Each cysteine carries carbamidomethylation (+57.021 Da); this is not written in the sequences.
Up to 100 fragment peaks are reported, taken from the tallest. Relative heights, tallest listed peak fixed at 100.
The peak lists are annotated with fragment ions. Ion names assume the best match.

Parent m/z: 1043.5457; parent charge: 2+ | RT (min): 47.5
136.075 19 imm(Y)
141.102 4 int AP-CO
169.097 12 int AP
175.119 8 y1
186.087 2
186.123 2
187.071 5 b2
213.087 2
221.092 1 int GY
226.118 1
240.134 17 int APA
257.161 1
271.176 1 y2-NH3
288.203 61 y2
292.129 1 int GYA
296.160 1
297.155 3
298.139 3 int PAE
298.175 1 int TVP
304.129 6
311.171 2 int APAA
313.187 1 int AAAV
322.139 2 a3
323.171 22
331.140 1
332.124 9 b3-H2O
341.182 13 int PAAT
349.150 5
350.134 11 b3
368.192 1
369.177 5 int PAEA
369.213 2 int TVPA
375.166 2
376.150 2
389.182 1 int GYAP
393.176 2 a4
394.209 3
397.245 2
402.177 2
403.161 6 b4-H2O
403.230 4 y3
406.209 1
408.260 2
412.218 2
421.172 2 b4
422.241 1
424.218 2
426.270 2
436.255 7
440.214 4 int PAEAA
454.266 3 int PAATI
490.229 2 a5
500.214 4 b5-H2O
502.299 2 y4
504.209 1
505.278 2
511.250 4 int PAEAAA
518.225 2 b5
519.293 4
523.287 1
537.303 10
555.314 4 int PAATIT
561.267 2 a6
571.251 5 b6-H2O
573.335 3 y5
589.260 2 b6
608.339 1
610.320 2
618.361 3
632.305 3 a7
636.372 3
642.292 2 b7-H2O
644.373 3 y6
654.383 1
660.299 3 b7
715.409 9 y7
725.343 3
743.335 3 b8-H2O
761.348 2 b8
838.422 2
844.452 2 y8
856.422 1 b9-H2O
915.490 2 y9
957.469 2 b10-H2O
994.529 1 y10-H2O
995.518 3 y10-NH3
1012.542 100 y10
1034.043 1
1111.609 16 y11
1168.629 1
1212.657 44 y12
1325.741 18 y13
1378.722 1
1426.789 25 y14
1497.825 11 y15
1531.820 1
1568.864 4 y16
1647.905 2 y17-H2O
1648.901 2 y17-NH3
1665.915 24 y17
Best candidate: Q[+0.9840]GYAPAATITVPAEAAAVDLR
How sure: confident
Modified residues: deamidation on Q1 | Monoisotopic mass: 2085.0742 Da | Explained intensity: 82% | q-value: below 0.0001 | Protein match: Trypsin (CUC04_01350, A0A2G9IF22) | Location: 753-773

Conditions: Derived from Prevotella intermedia ATCC 25611 = DSM 20706. Peptides were produced with trypsin as the protease. The peptides were measured on Orbitrap Fusion Lumos.